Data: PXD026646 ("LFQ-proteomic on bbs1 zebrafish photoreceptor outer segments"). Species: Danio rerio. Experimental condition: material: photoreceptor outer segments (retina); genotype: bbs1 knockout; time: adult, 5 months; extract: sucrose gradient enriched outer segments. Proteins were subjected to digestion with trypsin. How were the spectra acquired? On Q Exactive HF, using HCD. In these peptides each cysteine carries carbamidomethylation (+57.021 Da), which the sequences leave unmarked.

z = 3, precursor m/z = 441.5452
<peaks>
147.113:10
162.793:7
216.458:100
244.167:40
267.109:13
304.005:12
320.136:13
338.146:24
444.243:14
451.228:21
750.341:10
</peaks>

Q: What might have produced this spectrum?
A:
  EHALPSDEAEPK | 99%

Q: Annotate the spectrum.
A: 147.11 y1 +K; 244.17 y2 +P; 444.24 y4 +AE; 267.11 b2 +EH; 338.15 b3 +A; 451.23 b4 +L; 750.34 b7 +PSD; 320.14 b3-H2O